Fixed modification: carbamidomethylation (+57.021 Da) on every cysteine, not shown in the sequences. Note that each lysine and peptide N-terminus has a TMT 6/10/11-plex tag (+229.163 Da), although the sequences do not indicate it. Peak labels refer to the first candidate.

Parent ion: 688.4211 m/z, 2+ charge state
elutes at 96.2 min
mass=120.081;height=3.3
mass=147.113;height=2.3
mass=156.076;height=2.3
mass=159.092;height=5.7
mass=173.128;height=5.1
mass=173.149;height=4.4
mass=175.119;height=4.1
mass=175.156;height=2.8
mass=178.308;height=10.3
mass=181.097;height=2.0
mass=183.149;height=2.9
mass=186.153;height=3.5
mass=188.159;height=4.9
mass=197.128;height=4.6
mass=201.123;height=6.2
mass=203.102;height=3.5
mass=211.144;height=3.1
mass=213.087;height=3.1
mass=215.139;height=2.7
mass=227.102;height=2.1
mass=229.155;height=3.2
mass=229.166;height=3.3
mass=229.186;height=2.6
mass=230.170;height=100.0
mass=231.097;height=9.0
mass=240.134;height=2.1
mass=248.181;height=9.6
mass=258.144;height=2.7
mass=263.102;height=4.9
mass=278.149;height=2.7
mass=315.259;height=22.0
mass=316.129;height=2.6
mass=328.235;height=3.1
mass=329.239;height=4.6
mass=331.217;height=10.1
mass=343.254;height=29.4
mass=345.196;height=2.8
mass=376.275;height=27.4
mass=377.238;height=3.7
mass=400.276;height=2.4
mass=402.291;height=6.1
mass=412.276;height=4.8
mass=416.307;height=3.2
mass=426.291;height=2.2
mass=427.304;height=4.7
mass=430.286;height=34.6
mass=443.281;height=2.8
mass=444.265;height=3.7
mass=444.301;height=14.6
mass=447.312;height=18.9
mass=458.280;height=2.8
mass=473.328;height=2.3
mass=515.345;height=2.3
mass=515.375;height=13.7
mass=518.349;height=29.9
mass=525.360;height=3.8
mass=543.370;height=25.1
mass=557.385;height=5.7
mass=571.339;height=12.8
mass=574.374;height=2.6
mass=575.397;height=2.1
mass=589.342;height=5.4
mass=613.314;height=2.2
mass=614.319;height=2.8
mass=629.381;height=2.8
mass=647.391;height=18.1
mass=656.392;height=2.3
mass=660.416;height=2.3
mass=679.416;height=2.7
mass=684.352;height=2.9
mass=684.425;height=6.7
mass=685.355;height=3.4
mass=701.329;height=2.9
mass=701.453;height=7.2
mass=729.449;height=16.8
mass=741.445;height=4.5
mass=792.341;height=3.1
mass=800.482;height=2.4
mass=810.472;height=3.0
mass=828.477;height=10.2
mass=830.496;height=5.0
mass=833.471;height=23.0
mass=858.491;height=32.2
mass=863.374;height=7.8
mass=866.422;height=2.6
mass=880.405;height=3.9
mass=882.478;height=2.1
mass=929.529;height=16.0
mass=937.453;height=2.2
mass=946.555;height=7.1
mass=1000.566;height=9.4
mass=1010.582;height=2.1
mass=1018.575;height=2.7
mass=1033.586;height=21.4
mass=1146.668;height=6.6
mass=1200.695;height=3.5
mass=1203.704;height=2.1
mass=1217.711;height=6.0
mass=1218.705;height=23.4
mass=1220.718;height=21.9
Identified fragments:
376.275,y1 +K
447.312,y2 +A
518.349,y3 +A
647.391,y4 +E
833.471,y5 +W
946.555,y6 +L
1033.586,y7 +S
343.254,b1 +L
430.286,b2 +S
543.370,b3 +L
729.449,b4 +W
858.491,b5 +E
929.529,b6 +A
1000.566,b7 +A
629.381,y4-H2O
412.276,b2-H2O
525.360,b3-H2O
315.259,a1
402.291,a2
515.375,a3
701.453,a4
830.496,a5
679.416,precursor-H2O++
173.128,int(SL-CO)
201.123,int(SL)
316.129,int(WE)
159.092,immonium W
230.170,intact tag
Peptide matches: {"LSLWEAAK": "99%"}
Mods: only the fixed ones
Molecular formula: C59[13C]8H108N12[15N]2O16
Calculated mass: 1374.8277 Da
Precursor mass error: -0.0 ppm
Share of listed intensity explained: 60%
Bonds covered: 7 of 7
Species: Mus musculus
Residues the ladder does not order: none

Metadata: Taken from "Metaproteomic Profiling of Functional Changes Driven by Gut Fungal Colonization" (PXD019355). Biological source: Mus musculus. Sample conditions: material: jejunal tissue. Proteolysis was carried out with trypsin. Tandem mass spectra were obtained on Orbitrap Fusion Lumos by means of HCD fragmentation.